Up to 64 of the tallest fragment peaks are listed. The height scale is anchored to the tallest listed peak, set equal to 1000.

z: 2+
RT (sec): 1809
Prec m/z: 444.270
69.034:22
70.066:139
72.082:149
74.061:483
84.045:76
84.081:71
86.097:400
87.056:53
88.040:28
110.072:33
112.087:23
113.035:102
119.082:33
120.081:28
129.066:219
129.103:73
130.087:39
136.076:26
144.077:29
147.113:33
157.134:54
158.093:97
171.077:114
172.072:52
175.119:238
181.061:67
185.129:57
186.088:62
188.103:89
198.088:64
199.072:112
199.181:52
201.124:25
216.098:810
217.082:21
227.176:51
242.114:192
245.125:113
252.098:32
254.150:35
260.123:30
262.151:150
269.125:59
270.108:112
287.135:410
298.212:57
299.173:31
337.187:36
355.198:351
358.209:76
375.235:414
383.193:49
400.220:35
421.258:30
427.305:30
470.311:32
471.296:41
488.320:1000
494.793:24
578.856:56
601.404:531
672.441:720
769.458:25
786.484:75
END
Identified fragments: y4 = 488.32, b2 = 216.10, y6 = 672.44, y5 = 601.40, a1 = 74.06, y3 = 375.24, b3 = 287.14, imm L/I = 86.10, y1 = 175.12, y2 = 262.15, y2-NH3 = 245.13, b3-NH3 = 270.11, b2-NH3 = 199.07, y1-NH3 = 158.09, a2 = 188.10, y3-NH3 = 358.21, y7 = 786.48, b2-H2O = 198.09, internal NA = 186.09, b3-H2O = 269.13, internal ALL = 298.21, internal AL = 185.13, internal AL-CO = 157.13, imm N = 87.06, internal LL-CO = 199.18, internal LL = 227.18, b4-NH3 = 383.19, y4-NH3 = 471.30, b4 = 400.22, y4-H2O = 470.31, internal NAL = 299.17, y7-NH3 = 769.46, internal LS = 201.12, imm R-NH3 = 112.09
Leading candidate: TNALLLSR [confident]
Modifications: none
Bonds covered: 7 of 7
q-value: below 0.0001

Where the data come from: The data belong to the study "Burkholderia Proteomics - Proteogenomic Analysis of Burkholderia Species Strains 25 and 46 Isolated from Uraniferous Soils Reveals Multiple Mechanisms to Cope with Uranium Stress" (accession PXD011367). The sample was sourced from Burkholderia sp. H5.7(2011). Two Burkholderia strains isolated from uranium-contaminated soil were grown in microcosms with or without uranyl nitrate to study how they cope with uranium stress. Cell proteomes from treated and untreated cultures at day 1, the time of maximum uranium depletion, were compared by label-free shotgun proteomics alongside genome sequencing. Recorded for this sample: strain: SRS-46; genome: SAMN08567954; material: cells; treatment: untreated (no uranium); dose: 0 µM uranium; time: 1 day; medium: 4 M medium with 0.04% yeast extract. The proteins had been digested by trypsin. The data come from Q Exactive.